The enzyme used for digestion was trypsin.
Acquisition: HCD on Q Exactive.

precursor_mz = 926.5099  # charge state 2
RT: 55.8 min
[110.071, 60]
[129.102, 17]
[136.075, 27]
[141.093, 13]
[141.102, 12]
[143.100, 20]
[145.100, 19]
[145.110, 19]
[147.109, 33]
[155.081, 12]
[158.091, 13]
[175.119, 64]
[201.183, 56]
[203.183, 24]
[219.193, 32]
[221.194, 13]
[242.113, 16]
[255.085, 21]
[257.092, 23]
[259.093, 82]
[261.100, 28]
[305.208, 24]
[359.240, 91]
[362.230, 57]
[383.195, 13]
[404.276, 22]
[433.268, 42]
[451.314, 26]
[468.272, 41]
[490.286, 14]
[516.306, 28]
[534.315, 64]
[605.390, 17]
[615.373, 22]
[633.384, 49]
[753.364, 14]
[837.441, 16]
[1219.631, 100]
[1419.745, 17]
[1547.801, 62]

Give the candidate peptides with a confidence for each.
  (itraq8)-GATVPGVESLYDAIR	very strong

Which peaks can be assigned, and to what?
m/z 136.075: imm(Y)
m/z 155.081: PG internal
m/z 158.091: y1-NH3+
m/z 175.119: y1+
m/z 359.240: y3+
m/z 362.230: b1+
m/z 433.268: b2+
m/z 516.306: b3-H2O+
m/z 534.315: b3+
m/z 605.390: a4+
m/z 615.373: b4-H2O+
m/z 633.384: b4+
m/z 837.441: y7+
m/z 1219.631: y11+
m/z 1419.745: y13+